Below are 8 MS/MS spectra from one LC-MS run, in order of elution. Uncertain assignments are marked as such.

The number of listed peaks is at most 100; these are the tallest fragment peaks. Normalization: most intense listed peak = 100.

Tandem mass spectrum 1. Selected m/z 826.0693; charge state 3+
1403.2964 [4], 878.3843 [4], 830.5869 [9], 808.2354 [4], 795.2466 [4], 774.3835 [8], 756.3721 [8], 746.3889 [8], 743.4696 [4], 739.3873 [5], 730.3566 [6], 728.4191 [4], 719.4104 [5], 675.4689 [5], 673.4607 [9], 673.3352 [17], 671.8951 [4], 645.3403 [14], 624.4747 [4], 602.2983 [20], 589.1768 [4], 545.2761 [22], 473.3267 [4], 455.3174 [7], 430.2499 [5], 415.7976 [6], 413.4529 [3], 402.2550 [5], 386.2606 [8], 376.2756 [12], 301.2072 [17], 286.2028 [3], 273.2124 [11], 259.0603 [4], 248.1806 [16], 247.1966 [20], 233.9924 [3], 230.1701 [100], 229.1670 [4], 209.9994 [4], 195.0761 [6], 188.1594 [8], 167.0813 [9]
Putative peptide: [TMT6plex]-AEDGATPS[Phospho]PSNET[Phospho]PK[TMT6plex]K[TMT6plex] (confidence 60%) / [TMT6plex]-AEDGATPSPS[Phospho]NET[Phospho]PK[TMT6plex]K[TMT6plex] (confidence 15%) / [TMT6plex]-AEDGATPS[Phospho]PS[Phospho]NETPK[TMT6plex]K[TMT6plex] (confidence 15%)
Positional isomers that this scan does not fully resolve.
Measured neutral mass: 2475.186 Da
Fragment ions under the best match: 230.1701: whole tag; 273.2124: a1; 301.2072: b1; 376.2756: y1; 402.2550: a2; 415.7976: y3 2+; 430.2499: b2; 545.2761: b3; 602.2983: b4; 645.3403: a5; 673.3352: b5; 746.3889: a6; 756.3721: b6-H2O; 774.3835: b6; 830.5869: y3

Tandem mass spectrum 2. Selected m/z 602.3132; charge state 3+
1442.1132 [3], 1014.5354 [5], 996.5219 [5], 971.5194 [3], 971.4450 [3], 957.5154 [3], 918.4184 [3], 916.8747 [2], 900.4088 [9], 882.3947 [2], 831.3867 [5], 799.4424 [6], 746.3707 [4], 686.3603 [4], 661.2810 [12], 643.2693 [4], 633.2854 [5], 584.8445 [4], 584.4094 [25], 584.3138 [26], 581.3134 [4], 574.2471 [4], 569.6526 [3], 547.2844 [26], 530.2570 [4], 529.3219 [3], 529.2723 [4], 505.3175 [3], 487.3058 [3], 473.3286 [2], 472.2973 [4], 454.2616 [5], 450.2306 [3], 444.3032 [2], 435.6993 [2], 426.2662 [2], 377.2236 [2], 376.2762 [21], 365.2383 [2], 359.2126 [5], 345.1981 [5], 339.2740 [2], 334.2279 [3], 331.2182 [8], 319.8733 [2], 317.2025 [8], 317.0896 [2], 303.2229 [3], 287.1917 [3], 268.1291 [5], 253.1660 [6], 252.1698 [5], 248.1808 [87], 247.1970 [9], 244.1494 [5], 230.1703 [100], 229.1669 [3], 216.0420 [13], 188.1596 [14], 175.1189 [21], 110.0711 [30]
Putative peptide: [TMT6plex]-TY[Phospho]SLGSALRPSTSR (confidence 99%)
PTMs: a TMT 6/10/11-plex tag on the N-terminus and phosphorylation on Y2; Precursor error: +5.2 ppm; Explained intensity: 43%; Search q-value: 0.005; Measured neutral mass: 1803.918 Da; Order not fixed by the main ion series: L4-G5, A7-R9, S11-S13
Fragment ions: 175.1189: y1; 216.0420: immonium Y(ph); 230.1703: whole tag; 303.2229: a1; 331.2182: b1; 450.2306: y4; 529.2723: y5-H2O; 530.2570: y5-NH3; 547.2844: y5; 569.6526: precursor-H3PO4 3+; 574.2471: b2; 633.2854: a3; 643.2693: b3-H2O; 661.2810: b3; 686.3603: y6-NH3; 799.4424: y7-NH3; 831.3867: b5; 900.4088: b6-H2O; 918.4184: b6; 957.5154: y9-NH3; 971.4450: b7-H2O; 1014.5354: y10-NH3

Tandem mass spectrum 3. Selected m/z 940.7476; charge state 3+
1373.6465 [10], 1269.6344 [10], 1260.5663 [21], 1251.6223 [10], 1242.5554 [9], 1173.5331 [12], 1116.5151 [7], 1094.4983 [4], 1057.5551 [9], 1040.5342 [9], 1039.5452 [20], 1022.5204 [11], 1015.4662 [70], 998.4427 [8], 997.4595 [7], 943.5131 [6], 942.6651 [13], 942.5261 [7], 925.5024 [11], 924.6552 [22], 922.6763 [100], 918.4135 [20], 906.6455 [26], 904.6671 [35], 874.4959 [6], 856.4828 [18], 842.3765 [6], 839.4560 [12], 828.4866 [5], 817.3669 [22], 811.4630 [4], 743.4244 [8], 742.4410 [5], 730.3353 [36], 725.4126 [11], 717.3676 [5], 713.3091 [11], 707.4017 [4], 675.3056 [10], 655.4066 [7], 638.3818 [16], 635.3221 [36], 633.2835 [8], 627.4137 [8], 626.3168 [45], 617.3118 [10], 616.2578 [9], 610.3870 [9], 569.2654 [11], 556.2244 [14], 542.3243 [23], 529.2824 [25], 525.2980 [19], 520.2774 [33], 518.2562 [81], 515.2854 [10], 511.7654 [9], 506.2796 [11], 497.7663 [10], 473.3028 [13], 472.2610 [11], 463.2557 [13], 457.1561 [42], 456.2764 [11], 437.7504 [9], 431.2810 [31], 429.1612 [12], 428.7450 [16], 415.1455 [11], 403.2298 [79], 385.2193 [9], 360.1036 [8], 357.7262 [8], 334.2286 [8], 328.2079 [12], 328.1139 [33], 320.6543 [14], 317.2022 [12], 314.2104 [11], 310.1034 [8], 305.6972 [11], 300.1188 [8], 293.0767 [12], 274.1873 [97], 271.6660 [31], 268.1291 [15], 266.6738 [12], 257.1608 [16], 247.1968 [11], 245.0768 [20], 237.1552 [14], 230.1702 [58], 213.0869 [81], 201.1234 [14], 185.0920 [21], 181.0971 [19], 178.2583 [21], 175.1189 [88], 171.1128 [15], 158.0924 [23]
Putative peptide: [TMT6plex]-SRS[Phospho]LSNSNPDIS[Phospho]GTPTSPDDEVR (confidence 95%)
PTMs: a TMT 6/10/11-plex tag on the N-terminus, phosphorylation on S3 and phosphorylation on S12; Precursor error: -0.2 ppm; Explained intensity: 62%; Measured neutral mass: 2819.221 Da; Order not fixed by the main ion series: L4-S12
Fragment ions: 158.0924: y1-NH3; 175.1189: y1; 185.0920: SP internal; 201.1234: LS internal; 213.0869: PD internal; 230.1702: whole tag; 237.1552: b2 2+; 245.0768: DE internal; 257.1608: y2-NH3; 271.6660: b3-H3PO4 2+; 274.1873: y2; 300.1188: SPD internal; 317.2022: b1; 320.6543: b3 2+; 328.1139: PDD internal; 328.2079: b4-H3PO4 2+; 360.1036: DDE internal; 385.2193: y3-H2O; 403.2298: y3; 415.1455: SPDD internal; 428.7450: b6-H3PO4 2+; 456.2764: b2-NH3; 457.1561: PDDE internal; 472.2610: b7-H3PO4 2+; 473.3028: b2; 518.2562: y4; 529.2824: b8-H3PO4 2+; 542.3243: b3-H3PO4; 556.2244: PDDEV internal; 569.2654: b8-H2O 2+; 616.2578: y5-NH3; 633.2835: y5; 635.3221: b10-H3PO4 2+; 655.4066: b4-H3PO4; 675.3056: b10-H2O 2+; 713.3091: y6-NH3; 730.3353: y6; 742.4410: b5-H3PO4; 817.3669: y7; 856.4828: b6-H3PO4; 918.4135: y8; 943.5131: b7-H3PO4; 997.4595: y9-H2O; 998.4427: y9-NH3; 1015.4662: y9; 1057.5551: b8-H3PO4; 1116.5151: y10; 1173.5331: y11; 1242.5554: y12-H3PO4; 1269.6344: b10-H3PO4

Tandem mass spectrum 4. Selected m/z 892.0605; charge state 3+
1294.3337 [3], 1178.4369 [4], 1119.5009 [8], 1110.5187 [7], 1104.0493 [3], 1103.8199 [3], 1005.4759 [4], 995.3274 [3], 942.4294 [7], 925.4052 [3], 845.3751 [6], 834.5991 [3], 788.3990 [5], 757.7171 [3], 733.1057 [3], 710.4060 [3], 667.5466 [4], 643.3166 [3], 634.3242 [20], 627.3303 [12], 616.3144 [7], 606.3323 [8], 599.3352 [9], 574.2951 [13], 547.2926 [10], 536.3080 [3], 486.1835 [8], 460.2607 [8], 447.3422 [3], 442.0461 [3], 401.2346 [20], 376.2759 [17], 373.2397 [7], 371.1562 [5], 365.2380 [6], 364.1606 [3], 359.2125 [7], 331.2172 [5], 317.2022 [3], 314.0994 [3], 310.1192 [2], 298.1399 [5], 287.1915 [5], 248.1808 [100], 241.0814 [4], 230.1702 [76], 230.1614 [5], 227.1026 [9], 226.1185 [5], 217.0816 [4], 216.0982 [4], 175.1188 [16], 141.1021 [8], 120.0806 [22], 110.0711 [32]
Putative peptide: [TMT6plex]-ETSSPGTDDVFTPAPSDS[Phospho]PSSQR (confidence 90%) / [TMT6plex]-ETSSPGTDDVFTPAPS[Phospho]DSPSSQR (confidence 5%)
Positional isomers that this scan does not fully resolve.
PTMs: a TMT 6/10/11-plex tag on the N-terminus and phosphorylation on S18; Precursor error: -1.8 ppm; Explained intensity: 44%; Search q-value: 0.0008; Measured neutral mass: 2673.160 Da; Order not fixed by the main ion series: P5-G6, T7-D9, V10-S18, P19-Q22
Fragment ions under the best match: 120.0806: immonium F; 175.1188: y1; 230.1702: whole tag; 331.2172: a1; 359.2125: b1; 371.1562: PGTD internal; 460.2607: b2; 486.1835: PGTDD internal; 547.2926: b3; 574.2951: y5; 606.3323: a4; 616.3144: b4-H2O; 634.3242: b4; 643.3166: y6-H3PO4; 788.3990: b6; 845.3751: y8-H3PO4; 942.4294: y9-H3PO4; 1110.5187: y11-H3PO4; 1119.5009: b9

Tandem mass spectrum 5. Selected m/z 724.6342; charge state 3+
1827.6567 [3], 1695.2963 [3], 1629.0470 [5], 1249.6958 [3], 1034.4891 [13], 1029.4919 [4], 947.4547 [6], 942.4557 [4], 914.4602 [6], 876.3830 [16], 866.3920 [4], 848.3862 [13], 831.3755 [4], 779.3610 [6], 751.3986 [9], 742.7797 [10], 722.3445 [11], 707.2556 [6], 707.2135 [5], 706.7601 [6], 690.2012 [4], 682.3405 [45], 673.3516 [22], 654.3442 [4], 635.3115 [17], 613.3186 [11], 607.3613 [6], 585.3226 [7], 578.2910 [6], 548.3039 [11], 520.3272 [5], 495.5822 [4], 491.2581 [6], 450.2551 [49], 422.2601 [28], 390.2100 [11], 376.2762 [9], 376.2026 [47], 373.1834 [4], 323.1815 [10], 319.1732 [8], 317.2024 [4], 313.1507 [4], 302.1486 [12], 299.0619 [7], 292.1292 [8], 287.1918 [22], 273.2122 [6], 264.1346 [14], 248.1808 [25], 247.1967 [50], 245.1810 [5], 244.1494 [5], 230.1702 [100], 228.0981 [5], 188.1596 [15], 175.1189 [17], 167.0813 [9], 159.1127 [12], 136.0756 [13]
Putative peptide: [TMT6plex]-GYYS[Phospho]PYSVS[Phospho]GSGSTAGSR (confidence 98%)
PTMs: a TMT 6/10/11-plex tag on the N-terminus, phosphorylation on S4 and phosphorylation on S9; Precursor error: -0.2 ppm; Explained intensity: 53%; Measured neutral mass: 2170.881 Da; Order not fixed by the main ion series: S4-S9, G16-S17
Fragment ions: 136.0756: immonium Y; 175.1189: y1; 230.1702: whole tag; 287.1918: b1; 302.1486: y3-NH3; 319.1732: y3; 373.1834: y4-NH3; 390.2100: y4; 422.2601: a2; 450.2551: b2; 491.2581: y5; 578.2910: y6; 585.3226: a3; 613.3186: b3; 635.3115: y7; 682.3405: b4-H3PO4; 722.3445: y8; 779.3610: y9; 848.3862: y10-H3PO4; 942.4557: b6-H3PO4; 947.4547: y11-H3PO4; 1029.4919: b7-H3PO4; 1034.4891: y12-H3PO4

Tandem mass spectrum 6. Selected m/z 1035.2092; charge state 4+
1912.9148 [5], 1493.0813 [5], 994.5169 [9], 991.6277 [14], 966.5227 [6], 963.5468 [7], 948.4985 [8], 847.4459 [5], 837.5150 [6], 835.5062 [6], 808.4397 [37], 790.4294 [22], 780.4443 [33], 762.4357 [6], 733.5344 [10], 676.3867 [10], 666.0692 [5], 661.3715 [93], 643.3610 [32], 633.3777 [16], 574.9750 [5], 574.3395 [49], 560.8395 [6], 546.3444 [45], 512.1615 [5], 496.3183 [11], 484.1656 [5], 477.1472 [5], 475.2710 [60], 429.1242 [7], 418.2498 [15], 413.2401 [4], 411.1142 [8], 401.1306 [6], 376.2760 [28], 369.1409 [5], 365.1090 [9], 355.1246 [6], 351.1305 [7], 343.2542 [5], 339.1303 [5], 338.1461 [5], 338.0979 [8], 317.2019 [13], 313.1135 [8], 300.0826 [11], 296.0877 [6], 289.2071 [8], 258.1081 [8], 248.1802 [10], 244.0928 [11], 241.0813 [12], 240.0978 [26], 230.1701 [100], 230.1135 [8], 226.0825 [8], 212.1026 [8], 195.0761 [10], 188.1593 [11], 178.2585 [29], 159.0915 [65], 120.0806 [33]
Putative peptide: [TMT6plex]-STGVSFWT[Phospho]QDS[Phospho]DENEQEQQSDTEEGSNK[TMT6plex]K[TMT6plex] (confidence 25%) / [TMT6plex]-STGVSFWT[Phospho]QDSDENEQEQQS[Phospho]DTEEGSNK[TMT6plex]K[TMT6plex] (confidence 20%) / [TMT6plex]-STGVSFWTQDS[Phospho]DENEQEQQS[Phospho]DTEEGSNK[TMT6plex]K[TMT6plex] (confidence 20%) / [TMT6plex]-STGVSFWT[Phospho]QDSDENEQEQQSDT[Phospho]EEGSNK[TMT6plex]K[TMT6plex] (confidence 5%)
Positional isomers that this scan does not fully resolve.
Measured neutral mass: 4136.808 Da
Fragment ions under the best match: 120.0806: immonium F; 159.0915: immonium W; 230.1135: EQ-CO internal; 230.1701: whole tag; 240.0978: EQ-H2O internal; 244.0928: QD internal; 258.1081: EQ internal; 289.2071: a1; 317.2019: b1; 376.2760: y1; 418.2498: b2; 475.2710: b3; 496.3183: y5 2+; 546.3444: a4; 560.8395: y6 2+; 574.3395: b4; 633.3777: a5; 643.3610: b5-H2O; 661.3715: b5; 733.5344: y2; 780.4443: a6; 790.4294: b6-H2O; 808.4397: b6; 966.5227: a7; 991.6277: y5; 994.5169: b7

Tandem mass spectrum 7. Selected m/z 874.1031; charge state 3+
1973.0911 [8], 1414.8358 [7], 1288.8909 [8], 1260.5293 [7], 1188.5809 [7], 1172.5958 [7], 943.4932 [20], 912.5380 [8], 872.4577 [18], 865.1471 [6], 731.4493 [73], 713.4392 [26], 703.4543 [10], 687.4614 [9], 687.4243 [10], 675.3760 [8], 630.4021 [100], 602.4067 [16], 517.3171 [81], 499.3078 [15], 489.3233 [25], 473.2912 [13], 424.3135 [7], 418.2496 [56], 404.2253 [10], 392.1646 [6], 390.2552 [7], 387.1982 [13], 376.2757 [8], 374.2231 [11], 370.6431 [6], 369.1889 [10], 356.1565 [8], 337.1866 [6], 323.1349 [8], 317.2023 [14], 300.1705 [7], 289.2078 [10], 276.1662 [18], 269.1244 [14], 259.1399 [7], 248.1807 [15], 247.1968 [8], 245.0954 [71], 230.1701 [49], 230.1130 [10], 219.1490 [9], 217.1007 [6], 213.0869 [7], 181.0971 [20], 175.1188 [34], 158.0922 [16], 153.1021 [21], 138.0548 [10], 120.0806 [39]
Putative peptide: [TMT6plex]-STVLTPM[Oxidation]FVETQAS[Phospho]QGTLQTR (confidence 90%) / [TMT6plex]-STVLTPM[Oxidation]FVETQASQGT[Phospho]LQTR (confidence 5%)
Positional isomers that this scan does not fully resolve.
PTMs: a TMT 6/10/11-plex tag on the N-terminus, oxidation on M7 and phosphorylation on S14; Precursor error: +2.2 ppm; Explained intensity: 75%; Measured neutral mass: 2619.287 Da; Order not fixed by the main ion series: P6-Q15, G16-L18
Fragment ions under the best match: 120.0806: immonium F; 158.0922: y1-NH3; 175.1188: y1; 217.1007: PM[Oxidation]-CO internal; 230.1130: TQ internal; 230.1701: whole tag; 245.0954: PM[Oxidation] internal; 259.1399: y2-NH3; 276.1662: y2; 289.2078: a1; 317.2023: b1; 387.1982: y3-NH3; 390.2552: a2; 392.1646: PM[Oxidation]F internal; 404.2253: y3; 418.2496: b2; 489.3233: a3; 499.3078: b3-H2O; 517.3171: b3; 602.4067: a4; 630.4021: b4; 675.3760: y6; 703.4543: a5; 713.4392: b5-H2O; 731.4493: b5; 872.4577: y8-H3PO4; 943.4932: y9-H3PO4; 1172.5958: y11-H3PO4

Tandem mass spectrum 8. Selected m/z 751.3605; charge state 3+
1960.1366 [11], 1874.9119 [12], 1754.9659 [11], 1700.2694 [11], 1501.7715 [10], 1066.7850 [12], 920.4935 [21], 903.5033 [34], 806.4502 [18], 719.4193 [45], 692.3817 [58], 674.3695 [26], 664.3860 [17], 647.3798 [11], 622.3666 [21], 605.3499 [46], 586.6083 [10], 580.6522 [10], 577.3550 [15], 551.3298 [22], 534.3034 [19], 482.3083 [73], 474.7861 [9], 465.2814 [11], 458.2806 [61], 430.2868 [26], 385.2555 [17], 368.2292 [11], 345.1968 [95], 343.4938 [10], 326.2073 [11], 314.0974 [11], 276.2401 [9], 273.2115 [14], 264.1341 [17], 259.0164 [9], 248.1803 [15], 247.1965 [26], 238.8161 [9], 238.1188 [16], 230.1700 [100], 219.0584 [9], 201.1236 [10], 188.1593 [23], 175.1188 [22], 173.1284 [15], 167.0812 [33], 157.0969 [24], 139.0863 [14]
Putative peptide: [TMT6plex]-DLFSLDSEDPSPAS[Phospho]PPLR (confidence 99%)
PTMs: a TMT 6/10/11-plex tag on the N-terminus and phosphorylation on S14; Precursor error: -0.7 ppm; Explained intensity: 67%; Measured neutral mass: 2251.060 Da; Order not fixed by the main ion series: L5-D6, S7-S14, P16-L17
Fragment ions: 173.1284: SL-CO internal; 175.1188: y1; 201.1236: SL internal; 230.1700: whole tag; 345.1968: b1; 368.2292: y3-NH3; 385.2555: y3; 430.2868: a2; 458.2806: b2; 465.2814: y4-NH3; 482.3083: y4; 551.3298: y5-H3PO4; 577.3550: a3; 605.3499: b3; 622.3666: y6-H3PO4; 664.3860: a4; 674.3695: b4-H2O; 692.3817: b4; 719.4193: y7-H3PO4; 806.4502: y8-H3PO4; 903.5033: y9-H3PO4; 920.4935: b6

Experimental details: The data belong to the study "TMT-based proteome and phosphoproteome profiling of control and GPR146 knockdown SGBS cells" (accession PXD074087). Taxon: Homo sapiens. The sample: strain: SGBS; material: preadipocyte cells; extract: TiO2-enriched phosphopeptides; multiplexed conditions: control and GPR146 knockdown, 3 replicates each. Enzyme used for proteolysis: trypsin. The spectra come from Orbitrap Fusion Lumos, and fragmentation was by HCD.